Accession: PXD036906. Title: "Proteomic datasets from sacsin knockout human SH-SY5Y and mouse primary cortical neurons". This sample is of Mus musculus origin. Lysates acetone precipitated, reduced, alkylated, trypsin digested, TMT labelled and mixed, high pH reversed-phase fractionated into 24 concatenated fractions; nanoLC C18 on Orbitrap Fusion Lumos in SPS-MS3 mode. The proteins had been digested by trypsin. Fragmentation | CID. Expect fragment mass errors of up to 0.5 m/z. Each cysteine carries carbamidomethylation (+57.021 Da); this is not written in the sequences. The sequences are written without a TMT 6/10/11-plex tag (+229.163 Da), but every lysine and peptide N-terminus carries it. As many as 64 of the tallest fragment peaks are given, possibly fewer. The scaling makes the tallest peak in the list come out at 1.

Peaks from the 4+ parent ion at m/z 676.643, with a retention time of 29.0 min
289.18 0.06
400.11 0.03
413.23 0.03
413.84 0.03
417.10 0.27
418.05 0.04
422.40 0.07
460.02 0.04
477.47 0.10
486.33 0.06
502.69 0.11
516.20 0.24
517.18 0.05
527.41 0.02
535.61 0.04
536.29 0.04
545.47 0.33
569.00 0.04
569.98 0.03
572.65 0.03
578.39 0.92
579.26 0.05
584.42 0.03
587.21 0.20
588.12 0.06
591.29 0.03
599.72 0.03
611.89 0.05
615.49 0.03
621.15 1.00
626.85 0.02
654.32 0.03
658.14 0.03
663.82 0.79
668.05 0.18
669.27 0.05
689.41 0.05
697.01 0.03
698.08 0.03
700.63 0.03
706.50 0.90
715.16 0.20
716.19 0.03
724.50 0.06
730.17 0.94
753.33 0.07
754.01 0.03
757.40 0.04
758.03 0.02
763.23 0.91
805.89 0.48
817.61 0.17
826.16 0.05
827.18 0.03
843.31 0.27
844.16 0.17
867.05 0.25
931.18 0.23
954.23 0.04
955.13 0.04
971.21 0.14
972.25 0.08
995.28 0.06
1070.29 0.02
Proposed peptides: {"KRPAPQQIQQVQQQAVQNR": 0.99}
Mods: only the fixed ones; Elemental formula: C110[13C]8H201N37[15N]2O33; Calculated monoisotopic mass: 2702.5458 Da; Bond coverage: 10 of 18; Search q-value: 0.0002; Protein: SWI/SNF-related matrix-associated actin-dependent regulator of chromatin subfamily D member 1 (Smarcd1, Q61466); Protein's organism: Mus musculus; Neutral mass: 2702.543 Da; Residues whose order the peaks leave open: K1-I8, N18-R19
Explained peaks:
- 289.18: y2+
- 400.11: y3-NH3+
- 417.10: y3+
- 418.05: y3+ M+1
- 502.69: b9+++
- 516.20: y4+
- 517.18: y4+ M+1
- 545.47: b10+++
- 578.39: b11+++
- 587.21: y5+
- 588.12: y5+ M+1
- 599.72: y10++
- 621.15: b12+++
- 663.82: y11++
- 706.50: y18+++ or b14+++
- 715.16: y6+
- 716.19: y6+ M+1
- 730.17: b15+++
- 753.33: b9++
- 763.23: b16+++
- 805.89: b17+++
- 817.61: b10++
- 843.31: y7+
- 844.16: y7+ M+1
- 867.05: b11++
- 931.18: b12++